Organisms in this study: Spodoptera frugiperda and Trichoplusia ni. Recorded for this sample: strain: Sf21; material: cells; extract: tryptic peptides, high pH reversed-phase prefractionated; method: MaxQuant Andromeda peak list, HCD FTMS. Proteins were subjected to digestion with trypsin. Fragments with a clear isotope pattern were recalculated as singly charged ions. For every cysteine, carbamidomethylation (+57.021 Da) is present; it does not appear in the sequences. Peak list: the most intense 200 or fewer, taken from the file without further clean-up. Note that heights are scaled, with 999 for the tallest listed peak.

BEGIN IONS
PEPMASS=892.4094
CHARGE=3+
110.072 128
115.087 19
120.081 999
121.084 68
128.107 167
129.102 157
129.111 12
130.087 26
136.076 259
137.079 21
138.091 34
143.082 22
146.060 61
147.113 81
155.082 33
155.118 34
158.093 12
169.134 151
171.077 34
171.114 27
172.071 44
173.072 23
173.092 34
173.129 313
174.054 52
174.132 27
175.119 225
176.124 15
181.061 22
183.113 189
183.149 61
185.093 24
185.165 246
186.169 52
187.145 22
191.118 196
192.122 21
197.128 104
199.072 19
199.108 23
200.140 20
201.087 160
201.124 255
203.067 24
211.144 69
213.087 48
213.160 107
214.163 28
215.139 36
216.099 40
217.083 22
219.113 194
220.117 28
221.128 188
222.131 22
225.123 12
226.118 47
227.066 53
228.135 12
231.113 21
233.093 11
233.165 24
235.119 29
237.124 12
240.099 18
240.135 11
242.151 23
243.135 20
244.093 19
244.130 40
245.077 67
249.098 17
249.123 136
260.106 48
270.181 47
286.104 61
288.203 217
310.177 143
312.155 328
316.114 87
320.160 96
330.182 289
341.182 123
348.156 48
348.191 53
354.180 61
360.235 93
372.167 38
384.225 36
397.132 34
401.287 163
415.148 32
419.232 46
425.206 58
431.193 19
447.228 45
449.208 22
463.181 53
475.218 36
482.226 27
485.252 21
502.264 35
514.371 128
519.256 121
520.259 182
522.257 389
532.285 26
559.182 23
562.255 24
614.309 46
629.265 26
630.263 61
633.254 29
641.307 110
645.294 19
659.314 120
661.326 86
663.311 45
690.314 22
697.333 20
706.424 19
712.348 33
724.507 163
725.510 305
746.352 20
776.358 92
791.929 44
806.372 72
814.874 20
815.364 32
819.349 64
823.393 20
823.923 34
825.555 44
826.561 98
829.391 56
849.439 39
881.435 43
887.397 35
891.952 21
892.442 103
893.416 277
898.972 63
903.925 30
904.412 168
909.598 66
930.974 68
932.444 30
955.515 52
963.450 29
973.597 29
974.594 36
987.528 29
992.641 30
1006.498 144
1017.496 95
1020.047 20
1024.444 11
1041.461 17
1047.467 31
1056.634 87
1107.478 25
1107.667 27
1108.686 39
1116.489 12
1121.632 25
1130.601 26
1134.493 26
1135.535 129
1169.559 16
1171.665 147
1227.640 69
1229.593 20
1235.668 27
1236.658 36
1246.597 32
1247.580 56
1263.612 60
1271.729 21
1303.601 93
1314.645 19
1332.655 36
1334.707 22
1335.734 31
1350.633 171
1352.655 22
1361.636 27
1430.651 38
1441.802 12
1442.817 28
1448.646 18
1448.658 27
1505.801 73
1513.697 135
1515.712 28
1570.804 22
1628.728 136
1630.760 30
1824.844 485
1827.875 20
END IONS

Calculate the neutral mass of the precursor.
The value is 2674.206 Da, the product of (m/z − 1.00728) and 3.

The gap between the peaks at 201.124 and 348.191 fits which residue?
The gap equals 147.067 and corresponds to phenylalanine (F), which has a residue mass of 147.068.

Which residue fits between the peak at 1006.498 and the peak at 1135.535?
The step is 129.037; glutamate (E) has residue mass 129.043 and matches it.

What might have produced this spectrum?
VTFAEDSTPVDYSQEISFHPDKY, probability 0.99

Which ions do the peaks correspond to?
imm. F = 120.08; y15 = 1824.84; y4 = 522.26; internal PVD = 312.16; a2 = 173.13; b3-H2O = 330.18; imm. Y = 136.08; b2 = 201.12; internal FA-CO = 191.12; internal FA = 219.11; b2-H2O = 183.11; internal TF-CO = 221.13; y11 = 1350.63; y15-NH3++ = 904.41; internal AE = 201.09; internal PV-CO = 169.13; y8 = 1006.50; y2 = 310.18; y13 = 1628.73; internal TF = 249.12; y12 = 1513.70; y9 = 1135.54; imm. H = 110.07; internal PDK = 341.18; y5 = 659.31; y5-H2O = 641.31; internal PV = 197.13; internal TFA = 320.16; internal AED = 316.11; y6 = 806.37; imm. F 13C = 121.08; internal ED = 245.08; y10 = 1263.61; y3 = 425.21; b22++ = 1247.58; internal ED-H2O = 227.07; internal FAED = 463.18; b3 = 348.19; internal FAE = 348.16; internal PD = 213.09; b4 = 419.23; internal SQ = 216.10; internal DK = 244.13; internal SFH = 372.17; internal EI-CO = 215.14; internal PVDY = 475.22; internal AE-CO = 173.09; y15-H2O++ = 903.93; internal HP = 235.12; y16++ = 963.45; internal FA 13C = 220.12; internal TP-CO = 171.11; a2 13C = 174.13; internal PD-CO = 185.09; internal DS = 203.07; internal PVDYS = 562.26; internal TP = 199.11; internal PVDYSQ = 690.31; internal ED-CO = 217.08; internal TF-CO 13C = 222.13; imm. Y 13C = 137.08; internal ISFH = 485.25; internal FA-CO 13C = 192.12; internal TF-H2O = 231.11; y13++ = 814.87; internal EI = 243.14; b6-H2O = 645.29; internal EI-H2O = 225.12

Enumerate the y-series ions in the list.
y2, y3, y4, y5, y6, y8, y9, y10, y11, y12, y13, y15 and y16.